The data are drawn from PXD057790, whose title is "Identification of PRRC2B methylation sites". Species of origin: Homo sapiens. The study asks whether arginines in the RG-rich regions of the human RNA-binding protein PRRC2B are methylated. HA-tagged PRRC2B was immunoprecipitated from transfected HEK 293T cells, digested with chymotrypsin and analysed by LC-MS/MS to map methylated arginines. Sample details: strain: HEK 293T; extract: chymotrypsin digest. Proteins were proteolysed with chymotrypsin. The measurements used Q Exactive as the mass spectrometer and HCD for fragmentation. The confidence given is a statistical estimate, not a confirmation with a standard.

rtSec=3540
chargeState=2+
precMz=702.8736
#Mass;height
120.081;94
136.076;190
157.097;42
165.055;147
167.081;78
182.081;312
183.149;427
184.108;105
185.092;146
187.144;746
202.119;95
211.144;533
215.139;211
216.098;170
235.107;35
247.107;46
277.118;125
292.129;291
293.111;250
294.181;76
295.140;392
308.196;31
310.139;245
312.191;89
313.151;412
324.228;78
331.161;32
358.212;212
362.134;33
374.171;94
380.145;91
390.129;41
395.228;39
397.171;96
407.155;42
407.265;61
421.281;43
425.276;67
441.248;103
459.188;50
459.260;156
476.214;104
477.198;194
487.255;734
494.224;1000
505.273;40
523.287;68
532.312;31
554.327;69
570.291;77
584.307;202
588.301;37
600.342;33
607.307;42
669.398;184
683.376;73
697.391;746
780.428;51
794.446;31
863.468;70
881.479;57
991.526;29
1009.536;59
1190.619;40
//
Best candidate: TIPIFEPLPSQY, 0.99
Modifications: none
Molecular formula: C68H101N13O19
Calculated mass: 1403.7337 Da
Mass error: -0.7 ppm
Explained intensity: 70%
Bond coverage: 8 of 11
Source protein: Activating signal cointegrator 1 complex subunit 3 (ASCC3, Q8N3C0)
Neutral mass: 1403.733 Da
Order not fixed by the main ion series: T1-I2, F5-P7
Assigned peaks: 494.224: y4, 187.144: a2, 697.391: internal PIFEPL, 487.255: internal PIFE, 313.151: internal PSQ, 295.140: internal PSQ-18, 182.081: y1, 292.129: y2-18, 293.111: y2-17, 310.139: y2, 358.212: internal PIF, 215.139: b2, 584.307: internal PIFEP, 477.198: y4-17, 136.076: immonium Y, 476.214: y4-18, 397.171: y3, 374.171: internal FEP, 120.081: immonium F, 380.145: y3-17, 312.191: b3, 324.228: internal IPI, 294.181: b3-18, 683.376: b6-18, 523.287: internal PLPSQ, 425.276: b4, 407.265: b4-18, 780.428: b7-18, 607.307: y5, 1190.619: y10, 395.228: internal PLPS, 308.196: internal PLP